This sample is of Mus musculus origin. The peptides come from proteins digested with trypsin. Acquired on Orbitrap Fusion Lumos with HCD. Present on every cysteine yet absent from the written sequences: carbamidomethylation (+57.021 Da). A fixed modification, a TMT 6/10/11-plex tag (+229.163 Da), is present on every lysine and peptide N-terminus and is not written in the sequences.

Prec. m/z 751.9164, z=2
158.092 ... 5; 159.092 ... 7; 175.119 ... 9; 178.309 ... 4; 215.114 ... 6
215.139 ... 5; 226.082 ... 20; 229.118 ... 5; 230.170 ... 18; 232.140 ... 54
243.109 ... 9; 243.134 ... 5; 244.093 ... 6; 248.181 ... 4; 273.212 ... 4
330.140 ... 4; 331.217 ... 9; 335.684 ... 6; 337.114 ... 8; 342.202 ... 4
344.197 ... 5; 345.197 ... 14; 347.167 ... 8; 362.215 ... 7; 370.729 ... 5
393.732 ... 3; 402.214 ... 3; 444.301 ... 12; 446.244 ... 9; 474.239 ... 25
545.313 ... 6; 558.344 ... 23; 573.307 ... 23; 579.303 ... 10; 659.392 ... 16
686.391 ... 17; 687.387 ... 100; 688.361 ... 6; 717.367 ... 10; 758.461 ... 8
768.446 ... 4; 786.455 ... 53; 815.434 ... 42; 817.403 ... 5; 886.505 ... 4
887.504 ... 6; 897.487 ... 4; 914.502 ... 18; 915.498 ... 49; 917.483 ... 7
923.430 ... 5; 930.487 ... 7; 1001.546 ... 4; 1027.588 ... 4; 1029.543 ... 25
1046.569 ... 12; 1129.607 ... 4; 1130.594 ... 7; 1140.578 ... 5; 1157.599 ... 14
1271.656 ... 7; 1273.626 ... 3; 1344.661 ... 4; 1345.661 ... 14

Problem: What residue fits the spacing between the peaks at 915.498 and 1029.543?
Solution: They sit 114.045 apart, and that matches asparagine (N) (residue mass 114.043).

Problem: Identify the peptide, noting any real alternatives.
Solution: TINEVENQILT
Posterior probability: 0.99
Could also be: none

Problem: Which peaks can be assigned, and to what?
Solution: b4 = 687.387, b5 = 786.455, b6 = 915.498, b7 = 1029.543, b3 = 558.344, whole tag = 230.170, a4 = 659.392, b8 = 1157.599, b2 = 444.301, b1 = 331.217, a5 = 758.461, a6 = 887.504, y2-H2O = 215.139, b8-NH3 = 1140.578, b5-H2O = 768.446, a8 = 1129.607, a7 = 1001.546, b6-H2O = 897.487

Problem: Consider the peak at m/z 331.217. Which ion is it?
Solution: The peak at m/z 331.217 belongs to b1, i.e. the first residue (T), charge 1+.

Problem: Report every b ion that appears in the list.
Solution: b1, b2, b3, b4, b5, b6, b7 and b8.

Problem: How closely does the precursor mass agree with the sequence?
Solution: theoretical_mz=751.9168; error=-0.6 ppm.

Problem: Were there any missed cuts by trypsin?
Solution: No missed sites.